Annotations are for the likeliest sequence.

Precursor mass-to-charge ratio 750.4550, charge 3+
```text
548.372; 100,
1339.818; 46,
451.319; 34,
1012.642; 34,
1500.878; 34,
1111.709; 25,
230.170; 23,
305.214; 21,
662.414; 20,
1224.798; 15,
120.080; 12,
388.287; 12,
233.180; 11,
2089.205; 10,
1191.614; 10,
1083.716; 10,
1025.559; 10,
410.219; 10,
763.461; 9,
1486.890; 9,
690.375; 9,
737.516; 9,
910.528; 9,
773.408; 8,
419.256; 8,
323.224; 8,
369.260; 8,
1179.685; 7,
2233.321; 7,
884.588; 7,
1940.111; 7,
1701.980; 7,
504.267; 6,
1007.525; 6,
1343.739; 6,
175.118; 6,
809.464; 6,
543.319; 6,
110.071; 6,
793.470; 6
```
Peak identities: 451.319: y(1), 548.372: y(2), 662.414: y(3), 763.461: y(4), 910.528: y(5), 1025.559: y(6), 737.516: b(1), 369.260: b(1)^2+, 884.588: b(2), 1012.642: b(3), 1111.709: b(4), 1224.798: b(5), 1339.818: b(6), 1486.890: b(7), 1701.980: b(9), 1083.716: a(4), 120.080: Imm-F, 305.214: intact tag
Top hit: (+304.21)-K(+304.21)FQVLDFTNPK(+304.21) (0.99)
Modifications: a TMTpro tag on the N-terminus, a TMTpro tag on K1 and a TMTpro tag on K11
Elemental formula: C87[13C]21H172N18[15N]6O26
Calculated monoisotopic mass: 2248.3401 Da
Backbone bonds with an ion: 10 of 10
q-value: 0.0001
Measured neutral mass: 2248.343 Da

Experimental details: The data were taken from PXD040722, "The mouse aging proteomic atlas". Species sampled: Mus musculus. Recorded for this sample: strain: C57BL/6J; genotype: wild type; mixed in run: ages 6, 15, 24 and 30 months. Protein digestion was performed with trypsin. Spectra from Orbitrap Fusion Lumos.